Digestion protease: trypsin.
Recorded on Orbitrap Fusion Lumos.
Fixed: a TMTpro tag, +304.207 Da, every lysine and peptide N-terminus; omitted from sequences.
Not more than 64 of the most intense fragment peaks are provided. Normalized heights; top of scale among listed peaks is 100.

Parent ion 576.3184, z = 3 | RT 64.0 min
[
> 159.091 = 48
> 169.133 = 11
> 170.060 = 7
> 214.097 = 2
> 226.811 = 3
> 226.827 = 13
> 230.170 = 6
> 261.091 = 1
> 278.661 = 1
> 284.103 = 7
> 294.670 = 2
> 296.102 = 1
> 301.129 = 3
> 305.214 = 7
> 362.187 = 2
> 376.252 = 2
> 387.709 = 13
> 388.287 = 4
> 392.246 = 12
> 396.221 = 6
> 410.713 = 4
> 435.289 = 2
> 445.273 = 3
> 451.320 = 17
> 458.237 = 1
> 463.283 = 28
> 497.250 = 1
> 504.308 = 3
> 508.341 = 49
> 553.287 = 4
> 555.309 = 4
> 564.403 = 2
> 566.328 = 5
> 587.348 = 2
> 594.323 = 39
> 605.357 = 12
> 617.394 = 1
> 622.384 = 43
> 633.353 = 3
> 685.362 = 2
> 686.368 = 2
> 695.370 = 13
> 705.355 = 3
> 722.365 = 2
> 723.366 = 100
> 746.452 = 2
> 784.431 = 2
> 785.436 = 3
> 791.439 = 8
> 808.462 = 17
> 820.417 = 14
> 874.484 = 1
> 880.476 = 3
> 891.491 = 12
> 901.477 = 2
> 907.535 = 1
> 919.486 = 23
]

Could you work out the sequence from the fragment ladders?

The neutral mass calculated from the precursor m/z 576.3184 and charge 3+ is 1725.933 Da.

y ladder, read from the C-terminal end, beginning with water plus a proton (19.018):
y1 451.320: +432.302 = K(+304.21)
y2 508.341: +57.021 = G
y3 622.384: +114.043 = N
y4 808.462: +186.078 = W
y5 907.535: +99.073 = V
Beyond the last y ion, up to the whole peptide (MH+): 819.41 = unidentified residues

b ladder from the N-terminus, baseline proton = 1.007:
b1 392.246: +391.239 = S with the terminal +304.21
b2 463.283: +71.037 = A
b3 594.323: +131.040 = M
b4 723.366: +129.043 = E
b5 820.417: +97.051 = P
b6 919.486: +99.069 = V

This spectrum was matched to SAMEPVWNGK, which has a computed mass of 1725.937 Da.

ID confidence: almost certain, 99%
Marked peaks: imm. W (159.091), internal-ME (261.091), internal-WN (301.129), whole tag (305.214), b1 (392.246), y4-NH3++ (396.221), a2 (435.289), b2-H2O (445.273), y1 (451.320), b2 (463.283), internal-PVWN (497.250), y2 (508.341), a3 (566.328), b3 (594.323), y3-NH3 (605.357), y3 (622.384), a4 (695.370), b4-H2O (705.355), b4 (723.366), y4-NH3 (791.439), y4 (808.462), b5 (820.417), a6 (891.491), b6-H2O (901.477), y5 (907.535), b6 (919.486)